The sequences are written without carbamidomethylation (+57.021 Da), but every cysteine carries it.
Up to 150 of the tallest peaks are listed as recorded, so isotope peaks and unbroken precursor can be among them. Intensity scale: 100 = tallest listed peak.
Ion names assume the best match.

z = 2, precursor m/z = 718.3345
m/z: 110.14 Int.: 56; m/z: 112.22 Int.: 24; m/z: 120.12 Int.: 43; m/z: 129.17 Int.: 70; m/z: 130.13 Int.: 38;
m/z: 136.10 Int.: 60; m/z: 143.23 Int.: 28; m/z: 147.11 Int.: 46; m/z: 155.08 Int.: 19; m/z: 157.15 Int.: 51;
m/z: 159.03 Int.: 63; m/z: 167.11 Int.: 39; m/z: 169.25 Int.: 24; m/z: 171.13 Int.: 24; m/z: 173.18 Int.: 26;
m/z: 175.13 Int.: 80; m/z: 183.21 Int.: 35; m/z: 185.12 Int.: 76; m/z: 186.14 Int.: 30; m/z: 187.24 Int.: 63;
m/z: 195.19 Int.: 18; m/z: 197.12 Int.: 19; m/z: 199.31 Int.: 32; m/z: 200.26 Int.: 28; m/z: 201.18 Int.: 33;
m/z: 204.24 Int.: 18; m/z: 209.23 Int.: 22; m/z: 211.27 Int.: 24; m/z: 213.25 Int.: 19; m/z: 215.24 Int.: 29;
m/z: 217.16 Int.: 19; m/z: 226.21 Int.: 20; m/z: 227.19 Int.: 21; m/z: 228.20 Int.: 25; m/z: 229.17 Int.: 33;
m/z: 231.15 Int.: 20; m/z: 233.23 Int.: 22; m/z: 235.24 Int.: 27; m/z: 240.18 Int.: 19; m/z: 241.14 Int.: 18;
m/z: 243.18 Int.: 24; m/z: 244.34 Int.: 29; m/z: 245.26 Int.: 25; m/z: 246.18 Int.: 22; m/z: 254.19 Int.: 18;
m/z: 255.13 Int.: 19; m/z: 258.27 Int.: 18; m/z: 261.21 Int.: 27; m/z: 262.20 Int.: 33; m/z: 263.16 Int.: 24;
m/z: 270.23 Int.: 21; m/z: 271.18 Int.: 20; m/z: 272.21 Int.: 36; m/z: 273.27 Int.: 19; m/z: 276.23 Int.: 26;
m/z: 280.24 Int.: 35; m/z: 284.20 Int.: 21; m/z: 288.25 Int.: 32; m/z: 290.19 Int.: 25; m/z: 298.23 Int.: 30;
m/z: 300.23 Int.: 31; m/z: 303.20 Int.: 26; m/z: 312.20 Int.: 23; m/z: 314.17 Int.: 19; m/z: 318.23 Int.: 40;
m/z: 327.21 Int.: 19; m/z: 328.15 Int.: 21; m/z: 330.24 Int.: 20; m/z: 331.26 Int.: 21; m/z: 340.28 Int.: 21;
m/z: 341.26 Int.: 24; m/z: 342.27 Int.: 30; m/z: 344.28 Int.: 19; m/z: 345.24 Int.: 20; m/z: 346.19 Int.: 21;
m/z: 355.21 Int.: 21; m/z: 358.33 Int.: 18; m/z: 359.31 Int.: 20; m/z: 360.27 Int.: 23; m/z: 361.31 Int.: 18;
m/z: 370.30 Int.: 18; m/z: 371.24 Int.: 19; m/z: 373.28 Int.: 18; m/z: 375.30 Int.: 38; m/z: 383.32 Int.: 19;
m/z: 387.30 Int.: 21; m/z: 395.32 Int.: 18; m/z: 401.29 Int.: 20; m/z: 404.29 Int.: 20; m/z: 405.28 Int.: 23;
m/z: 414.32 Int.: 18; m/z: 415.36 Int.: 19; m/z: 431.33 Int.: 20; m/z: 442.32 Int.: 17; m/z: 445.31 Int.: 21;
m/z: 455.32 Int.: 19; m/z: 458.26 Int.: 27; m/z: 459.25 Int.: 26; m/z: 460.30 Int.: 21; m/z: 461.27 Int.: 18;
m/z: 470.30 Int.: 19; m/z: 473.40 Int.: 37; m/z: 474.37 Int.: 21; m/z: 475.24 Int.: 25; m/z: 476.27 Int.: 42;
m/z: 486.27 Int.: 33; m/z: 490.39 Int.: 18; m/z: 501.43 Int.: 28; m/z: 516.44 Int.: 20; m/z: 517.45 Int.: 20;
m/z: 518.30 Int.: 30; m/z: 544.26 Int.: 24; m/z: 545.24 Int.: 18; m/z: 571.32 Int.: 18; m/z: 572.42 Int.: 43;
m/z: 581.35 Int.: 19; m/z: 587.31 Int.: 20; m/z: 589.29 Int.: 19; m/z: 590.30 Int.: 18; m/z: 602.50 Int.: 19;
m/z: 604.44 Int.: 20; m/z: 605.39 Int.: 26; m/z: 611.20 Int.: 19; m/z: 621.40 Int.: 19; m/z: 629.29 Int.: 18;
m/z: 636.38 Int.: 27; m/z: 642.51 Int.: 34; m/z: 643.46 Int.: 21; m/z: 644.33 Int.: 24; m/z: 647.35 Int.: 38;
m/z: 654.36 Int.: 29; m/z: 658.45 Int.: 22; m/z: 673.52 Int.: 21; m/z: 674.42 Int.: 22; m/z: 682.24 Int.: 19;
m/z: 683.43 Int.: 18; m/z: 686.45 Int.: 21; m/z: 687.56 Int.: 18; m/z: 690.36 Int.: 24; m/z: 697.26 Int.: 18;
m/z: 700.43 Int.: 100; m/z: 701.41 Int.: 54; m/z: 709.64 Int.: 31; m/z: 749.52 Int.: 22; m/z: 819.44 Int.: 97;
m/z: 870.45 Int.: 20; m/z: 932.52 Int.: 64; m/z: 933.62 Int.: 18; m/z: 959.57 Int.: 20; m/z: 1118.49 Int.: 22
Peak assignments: y1 +R at 175.13, y2 +S at 262.20, y4 +QQ at 518.30, y5 +E at 647.35, y7 +TA at 819.44, y8 +L at 932.52, b2 +EG at 187.24, b3 +M at 318.23, y1-H2O at 157.15, y5-H2O at 629.29, b3-H2O at 300.23, b4-H2O at 486.27, a3 at 290.19, a4 at 476.27, a5 at 589.29, prec-H2O++ at 709.64, y8 M+1 at 933.62
Best match: EGMWLTAEQQSR
P(correct): 99%
Other candidates: none in contention
Elemental formula: C60H94N18O21S; Precursor mass error: -1.2 ppm; Neutral mass: 1434.654 Da; Order taken from the database: E1-G2, T6-A7

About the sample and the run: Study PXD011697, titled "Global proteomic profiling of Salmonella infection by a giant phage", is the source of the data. Sample origin: Salmonella phage SPN3US. Conditions of this sample: material: cells; medium: M9CA medium with glucose. For digestion, trypsin was used. Tandem mass spectra were obtained on Orbitrap Fusion Lumos. Fragment tolerance: 0.5 m/z.